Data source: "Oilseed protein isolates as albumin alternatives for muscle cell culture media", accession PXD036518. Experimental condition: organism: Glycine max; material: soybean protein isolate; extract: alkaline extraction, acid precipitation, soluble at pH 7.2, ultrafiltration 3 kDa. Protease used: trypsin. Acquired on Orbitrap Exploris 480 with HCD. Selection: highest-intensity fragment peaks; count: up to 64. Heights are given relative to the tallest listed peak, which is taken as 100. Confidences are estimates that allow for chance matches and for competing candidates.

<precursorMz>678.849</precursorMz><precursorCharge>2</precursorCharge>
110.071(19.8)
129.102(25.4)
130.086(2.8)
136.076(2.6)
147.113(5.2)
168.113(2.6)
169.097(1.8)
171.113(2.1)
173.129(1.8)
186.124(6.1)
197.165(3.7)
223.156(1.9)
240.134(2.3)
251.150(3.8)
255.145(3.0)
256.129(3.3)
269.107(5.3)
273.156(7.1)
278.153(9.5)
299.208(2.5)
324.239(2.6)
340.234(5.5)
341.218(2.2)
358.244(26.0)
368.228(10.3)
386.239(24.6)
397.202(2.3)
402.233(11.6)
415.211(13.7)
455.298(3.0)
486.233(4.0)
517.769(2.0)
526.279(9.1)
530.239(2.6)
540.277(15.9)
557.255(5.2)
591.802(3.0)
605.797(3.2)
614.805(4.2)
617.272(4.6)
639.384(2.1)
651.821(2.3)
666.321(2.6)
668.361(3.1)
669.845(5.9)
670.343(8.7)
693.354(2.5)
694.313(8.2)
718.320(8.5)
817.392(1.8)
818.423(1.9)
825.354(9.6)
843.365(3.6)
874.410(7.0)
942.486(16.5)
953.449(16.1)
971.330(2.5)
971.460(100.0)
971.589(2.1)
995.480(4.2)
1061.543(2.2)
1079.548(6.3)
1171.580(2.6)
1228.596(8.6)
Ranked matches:
- KGSIPGVTSDHMK (99%)
Molecular formula: C57H97N17O19S; Calculated monoisotopic mass: 1355.6867 Da; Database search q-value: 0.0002; Protein: Uncharacterized protein (LOC100306653, C6T0B5); Taxon: Glycine max
Explained peaks:
147.113 y_1
278.153 y_2
415.211 y_3
530.239 y_4
617.272 y_5
718.320 y_6
817.392 y_7
874.410 y_8
971.460 y_9
486.233 y_9(2+)
1171.580 y_11
1228.596 y_12
614.805 y_12(2+)
186.124 b_2
273.156 b_3
386.239 b_4
639.384 b_7
942.486 b_10
1079.548 b_11
540.277 b_11(2+)
605.797 b_12(2+)
129.102 y_1-H2O
130.086 y_1-NH3
397.202 y_3-H2O
953.449 y_9-H2O
168.113 b_2-H2O
169.097 b_2-NH3
255.145 b_3-H2O
256.129 b_3-NH3
368.228 b_4-H2O
1061.543 b_11-H2O
358.244 a_4
669.845 precursor-H2O(2+)
670.343 precursor-NH3(2+)
269.107 HM internal
557.255 PGVTSD internal
110.071 imm. H